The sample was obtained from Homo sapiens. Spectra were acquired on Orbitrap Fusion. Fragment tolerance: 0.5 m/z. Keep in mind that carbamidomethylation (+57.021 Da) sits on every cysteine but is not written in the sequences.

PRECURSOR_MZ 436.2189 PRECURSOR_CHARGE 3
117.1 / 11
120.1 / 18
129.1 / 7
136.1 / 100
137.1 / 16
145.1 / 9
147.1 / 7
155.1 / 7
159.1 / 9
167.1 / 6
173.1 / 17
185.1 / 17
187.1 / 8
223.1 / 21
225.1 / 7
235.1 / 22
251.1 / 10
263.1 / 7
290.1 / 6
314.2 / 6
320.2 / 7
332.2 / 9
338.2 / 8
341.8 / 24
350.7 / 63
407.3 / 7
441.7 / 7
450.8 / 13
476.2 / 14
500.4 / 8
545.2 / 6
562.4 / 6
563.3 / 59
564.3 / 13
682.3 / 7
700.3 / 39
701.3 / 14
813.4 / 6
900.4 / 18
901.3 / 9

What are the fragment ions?
185.1 -> y1 +R(+10), 332.2 -> y2 +F, 476.2 -> y4 +SG, 563.3 -> y5 +S, 700.3 -> y6 +H, 350.7 -> y6 2+, 900.4 -> y8 +SI, 500.4 -> y9 2+ +V, 145.1 -> b2 +GS, 314.2 -> y2-H2O, 545.2 -> y5-H2O, 682.3 -> y6-H2O, 341.8 -> y6-H2O 2+, 441.7 -> y8-H2O 2+, 290.1 -> b3-H2O, 117.1 -> a2, 450.8 -> y8 2+ or b9-H2O 2+, 120.1 -> imm(F), 136.1 -> imm(Y), 564.3 -> y5 M+1, 701.3 -> y6 M+1, 901.3 -> y8 M+1

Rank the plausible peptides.
GSYVSIHSSGFR(+10)
Conf.: almost certain

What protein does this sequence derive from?
ATP-dependent RNA helicase DDX39A (DDX39A, O00148), residues 36 to 47; it is shared, with other genes numbering 1.

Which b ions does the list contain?
b2.

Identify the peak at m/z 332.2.
That's y2 at m/z 332.2, in other words the last 2 residues (FR), charge 1+.

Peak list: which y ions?
y1, y2, y4, y5, y6, y8 and y9.